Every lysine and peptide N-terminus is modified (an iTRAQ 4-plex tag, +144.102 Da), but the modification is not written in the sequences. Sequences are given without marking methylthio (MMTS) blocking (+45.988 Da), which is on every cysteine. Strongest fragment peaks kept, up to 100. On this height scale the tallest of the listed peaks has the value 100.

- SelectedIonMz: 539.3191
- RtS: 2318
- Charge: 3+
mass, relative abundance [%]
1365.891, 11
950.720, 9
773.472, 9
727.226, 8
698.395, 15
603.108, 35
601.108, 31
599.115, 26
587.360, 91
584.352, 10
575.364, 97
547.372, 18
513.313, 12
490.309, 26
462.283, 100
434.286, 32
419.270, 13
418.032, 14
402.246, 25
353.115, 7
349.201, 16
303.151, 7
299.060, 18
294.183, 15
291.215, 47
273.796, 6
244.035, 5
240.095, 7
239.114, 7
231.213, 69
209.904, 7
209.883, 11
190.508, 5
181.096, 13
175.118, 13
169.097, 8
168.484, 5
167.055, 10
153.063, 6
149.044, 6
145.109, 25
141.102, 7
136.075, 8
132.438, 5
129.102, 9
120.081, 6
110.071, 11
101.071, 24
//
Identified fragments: y1 +K at 291.215, y2 +Q at 419.270, y3 +A at 490.309, y4 +P at 587.360, y4^2 at 294.183, b2 +FG at 349.201, b3 +L at 462.283, b4 +L at 575.364, b6 +PT at 773.472, y2-NH3 at 402.246, y5-NH3 at 698.395, a3 at 434.286, a4 at 547.372, int(PA-CO) at 141.102, int(PA) at 169.097, immonium Q at 101.071, immonium F at 120.081, whole tag at 145.109
Leading candidate: FGLLPTQQPAQK (firm)
Formula: C69[13C]6H122N18[15N]2O19
Calculated mass: 1614.9337 Da
Share of listed intensity explained: 60%
Backbone bonds with an ion: 8 of 11

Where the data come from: The study's record names Triticum aestivum and Triticum turgidum subsp. durum. Flour extracted with 50% 1-propanol/Tris/DTT (total extractable protein), acetone precipitation, trypsin digestion, iTRAQ 4-plex labelling, high-pH RP fractionation into 12 fractions, nanoLC on PepMap C18 with Q Exactive HF DDA. Enzymatic digestion was performed using trypsin. Measurements were performed with Q Exactive HF as the instrument.